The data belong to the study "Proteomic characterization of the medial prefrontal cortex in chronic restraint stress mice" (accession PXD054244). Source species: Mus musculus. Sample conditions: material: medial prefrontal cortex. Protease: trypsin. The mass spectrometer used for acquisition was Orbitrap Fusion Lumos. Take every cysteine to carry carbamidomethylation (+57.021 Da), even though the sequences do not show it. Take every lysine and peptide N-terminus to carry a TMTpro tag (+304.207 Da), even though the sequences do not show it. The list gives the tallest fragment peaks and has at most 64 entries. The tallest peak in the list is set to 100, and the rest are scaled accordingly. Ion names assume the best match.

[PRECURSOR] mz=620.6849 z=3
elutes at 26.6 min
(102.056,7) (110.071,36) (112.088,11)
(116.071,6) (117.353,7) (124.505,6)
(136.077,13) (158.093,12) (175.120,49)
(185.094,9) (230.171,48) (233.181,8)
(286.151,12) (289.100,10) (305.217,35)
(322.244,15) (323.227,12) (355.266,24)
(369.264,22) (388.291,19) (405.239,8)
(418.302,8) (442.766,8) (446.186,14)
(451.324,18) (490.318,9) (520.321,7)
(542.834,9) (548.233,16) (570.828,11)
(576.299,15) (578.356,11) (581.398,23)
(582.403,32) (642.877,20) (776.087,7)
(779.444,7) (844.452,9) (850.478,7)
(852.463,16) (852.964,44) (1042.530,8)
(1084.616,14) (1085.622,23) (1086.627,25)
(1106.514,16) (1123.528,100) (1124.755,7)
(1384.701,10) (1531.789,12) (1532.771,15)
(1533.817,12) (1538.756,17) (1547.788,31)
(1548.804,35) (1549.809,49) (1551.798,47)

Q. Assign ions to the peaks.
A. y1 +R 175.120; y4 +ICQ 576.299; y9 1123.528; b1^2 +K 369.264; b4^2 +PSY 542.834; b5^2 +A 578.356; b6^2 +E 642.877; b8^2 +IC 779.444; y1-NH3 158.093; y2-NH3 286.151; y3-NH3 446.186; y9-NH3 1106.514; immonium E 102.056; immonium R-NH3 112.088; immonium Y 136.077; whole tag 305.217

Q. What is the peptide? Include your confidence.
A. KPSYAEICQR (confidence 0.99)

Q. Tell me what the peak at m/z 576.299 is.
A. What appears at m/z 576.299 is y4, namely the last 4 residues (ICQR), charge 1+.

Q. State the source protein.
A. La-related protein 4B (Larp4b, Q6A0A2), residues 649 to 658.

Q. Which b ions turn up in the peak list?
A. b1, b4, b5, b6 and b8.